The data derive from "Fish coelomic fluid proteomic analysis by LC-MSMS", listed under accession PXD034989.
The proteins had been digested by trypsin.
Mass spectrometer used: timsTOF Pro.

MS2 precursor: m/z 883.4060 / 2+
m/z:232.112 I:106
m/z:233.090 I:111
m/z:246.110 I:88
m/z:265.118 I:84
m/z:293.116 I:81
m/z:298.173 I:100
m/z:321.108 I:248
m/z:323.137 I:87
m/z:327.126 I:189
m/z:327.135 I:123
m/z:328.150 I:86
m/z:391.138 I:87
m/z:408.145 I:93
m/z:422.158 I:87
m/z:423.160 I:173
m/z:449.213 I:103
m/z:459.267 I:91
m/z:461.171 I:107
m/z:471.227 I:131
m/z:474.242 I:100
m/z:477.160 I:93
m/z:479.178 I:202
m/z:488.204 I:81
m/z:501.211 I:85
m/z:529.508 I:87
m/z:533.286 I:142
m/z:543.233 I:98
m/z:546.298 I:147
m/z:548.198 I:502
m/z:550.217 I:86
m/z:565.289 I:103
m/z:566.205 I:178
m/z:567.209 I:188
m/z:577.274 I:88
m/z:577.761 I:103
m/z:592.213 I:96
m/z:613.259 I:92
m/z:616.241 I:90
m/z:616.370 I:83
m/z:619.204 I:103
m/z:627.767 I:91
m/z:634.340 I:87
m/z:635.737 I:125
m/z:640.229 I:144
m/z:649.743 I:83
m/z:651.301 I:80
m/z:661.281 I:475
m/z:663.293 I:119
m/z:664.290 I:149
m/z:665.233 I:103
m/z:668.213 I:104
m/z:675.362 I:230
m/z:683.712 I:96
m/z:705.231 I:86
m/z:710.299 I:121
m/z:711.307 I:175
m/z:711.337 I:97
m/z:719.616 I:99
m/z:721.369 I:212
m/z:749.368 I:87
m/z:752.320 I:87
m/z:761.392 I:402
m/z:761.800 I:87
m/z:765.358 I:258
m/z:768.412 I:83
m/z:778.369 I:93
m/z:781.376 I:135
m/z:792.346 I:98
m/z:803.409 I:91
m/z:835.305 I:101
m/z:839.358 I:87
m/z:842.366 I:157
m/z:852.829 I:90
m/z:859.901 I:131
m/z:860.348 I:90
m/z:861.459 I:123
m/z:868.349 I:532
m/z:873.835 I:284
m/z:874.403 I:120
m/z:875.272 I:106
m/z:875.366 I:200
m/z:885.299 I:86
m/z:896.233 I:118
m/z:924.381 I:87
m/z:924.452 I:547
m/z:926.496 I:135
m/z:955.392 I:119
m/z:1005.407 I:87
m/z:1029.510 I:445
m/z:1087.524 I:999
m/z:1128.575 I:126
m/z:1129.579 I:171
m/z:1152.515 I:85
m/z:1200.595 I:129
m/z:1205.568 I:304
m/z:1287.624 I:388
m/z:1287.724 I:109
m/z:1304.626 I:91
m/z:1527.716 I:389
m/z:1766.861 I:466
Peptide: YDSAEIYYSQSVQGR (0.90)
Mods: none; Formula: C77H112N20O28; Monoisotopic mass: 1764.7955 Da; Precursor error: +1.1 ppm; Bonds covered: 6 of 14; Order taken from the database: Y1-E5, S9-Q10, V12-R15
Assigned peaks: 459.267 -> y4; 546.298 -> y5 +S; 761.392 -> y7 +SQ; 924.452 -> y8 +Y; 1087.524 -> y9 +Y; 1200.595 -> y10 +I; 566.205 -> b5; 842.366 -> b7 +IY; 1005.407 -> b8 +Y; 548.198 -> b5-H2O; 661.281 -> b6-H2O; 874.403 -> precursor-H2O++